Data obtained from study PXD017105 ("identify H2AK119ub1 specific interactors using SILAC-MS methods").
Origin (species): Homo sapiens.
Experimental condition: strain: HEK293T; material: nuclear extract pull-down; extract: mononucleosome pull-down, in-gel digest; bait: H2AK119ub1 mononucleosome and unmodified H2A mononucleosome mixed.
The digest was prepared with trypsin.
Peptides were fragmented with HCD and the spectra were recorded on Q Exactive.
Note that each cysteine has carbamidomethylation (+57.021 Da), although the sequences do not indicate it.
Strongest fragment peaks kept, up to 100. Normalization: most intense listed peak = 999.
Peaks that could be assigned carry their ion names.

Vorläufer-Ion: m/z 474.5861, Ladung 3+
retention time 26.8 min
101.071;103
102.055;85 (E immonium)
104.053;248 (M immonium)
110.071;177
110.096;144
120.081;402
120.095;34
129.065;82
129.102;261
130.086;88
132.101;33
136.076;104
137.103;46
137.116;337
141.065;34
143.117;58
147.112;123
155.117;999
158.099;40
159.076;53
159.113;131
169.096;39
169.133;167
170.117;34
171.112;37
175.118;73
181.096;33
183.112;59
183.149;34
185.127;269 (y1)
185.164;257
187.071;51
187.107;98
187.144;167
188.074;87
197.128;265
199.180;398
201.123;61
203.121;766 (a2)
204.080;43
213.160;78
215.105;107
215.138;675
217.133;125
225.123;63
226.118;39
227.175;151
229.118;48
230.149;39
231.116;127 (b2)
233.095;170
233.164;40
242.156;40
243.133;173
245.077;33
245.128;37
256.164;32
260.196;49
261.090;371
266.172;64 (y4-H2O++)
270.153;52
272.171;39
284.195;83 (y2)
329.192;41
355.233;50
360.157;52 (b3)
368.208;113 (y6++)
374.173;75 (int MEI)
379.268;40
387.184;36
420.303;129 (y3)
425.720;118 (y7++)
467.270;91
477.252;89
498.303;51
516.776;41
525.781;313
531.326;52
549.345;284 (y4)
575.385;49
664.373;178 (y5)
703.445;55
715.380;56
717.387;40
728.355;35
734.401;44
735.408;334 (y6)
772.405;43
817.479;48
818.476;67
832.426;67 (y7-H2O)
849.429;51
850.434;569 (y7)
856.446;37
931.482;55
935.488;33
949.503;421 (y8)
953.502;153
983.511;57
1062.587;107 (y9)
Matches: {"VMEIVDADEK[Label:13C(6)15N(2)]VR[Label:13C(6)15N(4)]": "99%"}
Monoisotopic mass: 1420.7351 Da | Precursor error: +1.0 ppm | Backbone bonds with an ion: 10 of 11 | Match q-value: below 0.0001 | Source protein: FACT complex subunit SPT16 (SUPT16H, Q9Y5B9) | Location: 202-213 | Species: Homo sapiens | Observed mass: 1420.736 Da | Residues the ladder does not order: V1-M2